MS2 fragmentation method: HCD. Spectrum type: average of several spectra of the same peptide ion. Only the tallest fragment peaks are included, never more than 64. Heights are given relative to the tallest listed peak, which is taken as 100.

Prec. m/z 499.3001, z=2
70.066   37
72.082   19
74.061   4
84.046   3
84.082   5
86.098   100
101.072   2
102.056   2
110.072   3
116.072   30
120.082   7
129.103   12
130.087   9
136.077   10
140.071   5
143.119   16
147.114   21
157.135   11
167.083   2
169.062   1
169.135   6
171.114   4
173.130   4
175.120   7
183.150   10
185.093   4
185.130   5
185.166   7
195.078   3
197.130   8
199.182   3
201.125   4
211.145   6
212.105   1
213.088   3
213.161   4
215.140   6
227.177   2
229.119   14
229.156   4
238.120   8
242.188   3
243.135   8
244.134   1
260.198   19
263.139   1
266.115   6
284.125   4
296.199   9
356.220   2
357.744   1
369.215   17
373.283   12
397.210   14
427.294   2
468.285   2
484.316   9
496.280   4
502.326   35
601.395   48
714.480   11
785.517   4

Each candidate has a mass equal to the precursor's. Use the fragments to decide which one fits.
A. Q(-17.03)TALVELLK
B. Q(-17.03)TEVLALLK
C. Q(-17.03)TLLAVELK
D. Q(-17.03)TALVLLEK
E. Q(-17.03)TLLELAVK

Answer: A

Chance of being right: 99%
Annotated peaks: 72.082 immonium V | 74.061 immonium T | 84.046 a1 | 84.082 immonium K-NH3 | 86.098 immonium L/I | 102.056 immonium E | 129.103 y1-H2O | 130.087 y1-NH3 | 147.114 y1 | 157.135 int. AL-CO | 185.093 a2 | 185.130 int. AL | 185.166 int. LV-CO | 195.078 b2-H2O | 199.182 int. LL-CO | 201.125 int. VE-CO | 213.088 b2 | 213.161 int. LV | 215.140 int. EL-CO | 227.177 int. LL | 229.119 int. VE | 242.188 y2-H2O | 243.135 int. EL | 244.134 int. EL isotope | 260.198 y2 | 266.115 b3-H2O | 284.125 b3 | 356.220 int. ELL | 357.744 y6^2+ | 369.215 a4 | 373.283 y3 | 397.210 b4 | 468.285 a5 | 484.316 y4-H2O | 496.280 b5 | 502.326 y4 | 601.395 y5 | 714.480 y6 | 785.517 y7